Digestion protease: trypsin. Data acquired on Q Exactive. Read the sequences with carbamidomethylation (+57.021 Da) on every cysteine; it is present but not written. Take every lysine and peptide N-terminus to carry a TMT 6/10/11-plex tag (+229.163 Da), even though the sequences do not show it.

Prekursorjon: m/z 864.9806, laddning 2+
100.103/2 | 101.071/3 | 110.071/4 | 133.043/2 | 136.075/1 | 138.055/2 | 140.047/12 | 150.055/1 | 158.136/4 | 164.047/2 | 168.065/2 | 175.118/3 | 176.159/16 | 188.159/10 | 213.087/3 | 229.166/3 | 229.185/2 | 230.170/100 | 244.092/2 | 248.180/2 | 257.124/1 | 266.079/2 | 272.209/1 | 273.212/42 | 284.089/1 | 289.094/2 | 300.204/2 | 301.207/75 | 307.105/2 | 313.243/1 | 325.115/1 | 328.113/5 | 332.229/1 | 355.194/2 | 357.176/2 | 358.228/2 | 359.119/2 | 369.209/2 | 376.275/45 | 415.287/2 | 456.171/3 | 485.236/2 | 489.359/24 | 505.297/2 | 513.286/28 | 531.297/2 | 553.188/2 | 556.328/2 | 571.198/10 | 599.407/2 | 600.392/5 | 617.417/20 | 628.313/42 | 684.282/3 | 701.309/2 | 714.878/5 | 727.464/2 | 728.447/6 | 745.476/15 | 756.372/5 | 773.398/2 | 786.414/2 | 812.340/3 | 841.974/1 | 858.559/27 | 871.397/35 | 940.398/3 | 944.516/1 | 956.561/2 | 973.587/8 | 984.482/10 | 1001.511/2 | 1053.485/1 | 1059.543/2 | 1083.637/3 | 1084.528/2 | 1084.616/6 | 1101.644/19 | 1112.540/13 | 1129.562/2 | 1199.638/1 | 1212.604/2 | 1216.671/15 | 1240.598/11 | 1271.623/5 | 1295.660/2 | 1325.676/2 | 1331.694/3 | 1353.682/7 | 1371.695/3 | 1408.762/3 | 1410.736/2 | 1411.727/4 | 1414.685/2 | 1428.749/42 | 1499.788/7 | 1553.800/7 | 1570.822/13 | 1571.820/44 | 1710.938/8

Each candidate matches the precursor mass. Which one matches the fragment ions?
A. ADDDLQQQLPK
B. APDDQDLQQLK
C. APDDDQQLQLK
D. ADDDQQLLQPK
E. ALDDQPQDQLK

Answer: B
Series b and y, matched ions: 5 for A, 20 for B, 16 for C, 5 for D and 9 for E.

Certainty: confident
Peaks accounted for:
230.170,whole tag
301.207,b1
376.275,y1
273.212,a1
628.313,b4
1428.749,y10
871.397,b6
513.286,b3
858.559,y5
489.359,y2
617.417,y3
1101.644,y7
1216.671,y8
745.476,y4
1112.540,b8
1240.598,b9
984.482,b7
571.198,internal PDDQD
973.587,y6
1353.682,b10
728.447,y4-17
1084.616,y7-17
714.878,y10^2
600.392,y3-17
328.113,internal PDD
756.372,b5
1411.727,y10-17
101.071,imm(Q)
684.282,internal PDDQDL
456.171,internal PDDQ
1331.694,y9
213.087,internal PD
1083.637,y7-18
599.407,y3-18
359.119,internal DDQ
357.176,internal QDL
727.464,y4-18
1212.604,a9
244.092,internal DQ
1410.736,y10-18
956.561,y6-17
485.236,internal QDLQ
1199.638,y8-17
257.124,internal QQ